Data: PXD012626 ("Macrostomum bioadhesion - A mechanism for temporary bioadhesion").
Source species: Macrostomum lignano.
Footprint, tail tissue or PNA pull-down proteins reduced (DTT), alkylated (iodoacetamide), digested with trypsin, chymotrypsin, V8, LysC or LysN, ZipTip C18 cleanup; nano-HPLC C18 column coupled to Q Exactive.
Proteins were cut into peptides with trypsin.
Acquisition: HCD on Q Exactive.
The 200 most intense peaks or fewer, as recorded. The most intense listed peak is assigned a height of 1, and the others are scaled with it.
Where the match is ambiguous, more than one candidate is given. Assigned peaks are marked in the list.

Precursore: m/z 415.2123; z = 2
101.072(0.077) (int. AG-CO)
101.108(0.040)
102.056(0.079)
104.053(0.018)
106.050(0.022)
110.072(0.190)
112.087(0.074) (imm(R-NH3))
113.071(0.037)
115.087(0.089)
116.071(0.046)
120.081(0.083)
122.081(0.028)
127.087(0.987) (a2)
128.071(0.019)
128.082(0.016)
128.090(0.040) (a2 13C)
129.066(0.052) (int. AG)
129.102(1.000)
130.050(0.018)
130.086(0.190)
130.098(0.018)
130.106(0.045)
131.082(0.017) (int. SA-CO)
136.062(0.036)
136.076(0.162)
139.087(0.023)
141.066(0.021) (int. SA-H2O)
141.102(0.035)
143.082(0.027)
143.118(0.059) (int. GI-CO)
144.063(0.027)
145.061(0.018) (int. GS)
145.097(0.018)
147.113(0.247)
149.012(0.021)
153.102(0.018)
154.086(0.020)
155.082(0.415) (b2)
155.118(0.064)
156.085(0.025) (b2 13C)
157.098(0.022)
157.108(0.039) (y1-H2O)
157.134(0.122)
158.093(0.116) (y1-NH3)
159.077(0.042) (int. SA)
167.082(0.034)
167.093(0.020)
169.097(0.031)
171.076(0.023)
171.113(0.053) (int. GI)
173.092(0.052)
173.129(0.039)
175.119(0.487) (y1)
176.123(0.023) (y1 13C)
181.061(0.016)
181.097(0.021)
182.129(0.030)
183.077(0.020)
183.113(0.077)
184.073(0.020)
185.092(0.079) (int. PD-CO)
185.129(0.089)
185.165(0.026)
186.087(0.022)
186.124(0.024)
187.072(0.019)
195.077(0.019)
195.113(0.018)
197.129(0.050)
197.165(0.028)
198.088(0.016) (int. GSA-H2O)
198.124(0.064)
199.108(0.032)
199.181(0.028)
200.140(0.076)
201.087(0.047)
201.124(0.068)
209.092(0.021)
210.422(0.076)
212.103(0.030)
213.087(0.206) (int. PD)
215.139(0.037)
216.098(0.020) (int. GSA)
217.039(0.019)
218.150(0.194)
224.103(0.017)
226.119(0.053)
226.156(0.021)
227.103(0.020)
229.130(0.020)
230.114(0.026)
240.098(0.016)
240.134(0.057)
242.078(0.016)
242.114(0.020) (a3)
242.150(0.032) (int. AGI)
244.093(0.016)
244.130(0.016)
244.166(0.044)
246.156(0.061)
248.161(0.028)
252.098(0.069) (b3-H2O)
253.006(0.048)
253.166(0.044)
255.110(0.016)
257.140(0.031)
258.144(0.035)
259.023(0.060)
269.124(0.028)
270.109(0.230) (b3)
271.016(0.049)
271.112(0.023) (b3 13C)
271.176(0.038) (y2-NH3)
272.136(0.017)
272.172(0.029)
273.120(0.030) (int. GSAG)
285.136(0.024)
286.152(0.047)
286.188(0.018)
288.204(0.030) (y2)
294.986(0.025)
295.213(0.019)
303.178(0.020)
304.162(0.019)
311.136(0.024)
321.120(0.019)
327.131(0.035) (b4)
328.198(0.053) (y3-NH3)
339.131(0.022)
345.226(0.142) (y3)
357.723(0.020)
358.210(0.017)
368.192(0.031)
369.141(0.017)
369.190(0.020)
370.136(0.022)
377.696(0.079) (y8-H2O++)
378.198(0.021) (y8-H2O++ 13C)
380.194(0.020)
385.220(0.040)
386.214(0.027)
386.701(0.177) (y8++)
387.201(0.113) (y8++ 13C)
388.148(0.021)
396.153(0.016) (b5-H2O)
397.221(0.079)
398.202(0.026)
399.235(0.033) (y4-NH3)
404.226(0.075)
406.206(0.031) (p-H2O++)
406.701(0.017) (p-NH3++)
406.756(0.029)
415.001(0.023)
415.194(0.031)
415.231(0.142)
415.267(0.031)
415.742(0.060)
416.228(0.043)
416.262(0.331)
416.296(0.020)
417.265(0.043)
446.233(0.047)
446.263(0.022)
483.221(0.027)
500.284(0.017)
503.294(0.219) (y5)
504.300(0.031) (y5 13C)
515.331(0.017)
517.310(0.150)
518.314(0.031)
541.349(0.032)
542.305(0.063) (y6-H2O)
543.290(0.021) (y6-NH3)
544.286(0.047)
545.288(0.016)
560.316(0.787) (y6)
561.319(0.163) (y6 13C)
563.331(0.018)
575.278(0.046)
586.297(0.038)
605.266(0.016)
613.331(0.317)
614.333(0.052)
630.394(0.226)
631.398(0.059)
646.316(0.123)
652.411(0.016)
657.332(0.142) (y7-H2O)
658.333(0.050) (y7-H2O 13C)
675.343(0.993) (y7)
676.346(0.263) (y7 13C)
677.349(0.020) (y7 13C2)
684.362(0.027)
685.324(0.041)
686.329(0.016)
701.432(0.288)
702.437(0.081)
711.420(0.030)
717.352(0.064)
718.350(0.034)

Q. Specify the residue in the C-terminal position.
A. Arginine, written R.

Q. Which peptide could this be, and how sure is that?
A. GPDGSAGIR
Posterior probability: 99%

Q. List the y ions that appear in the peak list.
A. y1, y2, y3, y5, y6, y7 and y8.

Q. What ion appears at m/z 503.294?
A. The peak at m/z 503.294 is y5: the last 5 residues (SAGIR), charge 1+.

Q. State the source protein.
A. Fibrillar collagen NC1 domain-containing protein (A0A1I8FVY8), residues 1285 to 1293; number of other genes with the same peptide: 4.

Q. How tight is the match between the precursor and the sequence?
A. A theoretical m/z of 415.2118 puts the error at +1.3 ppm.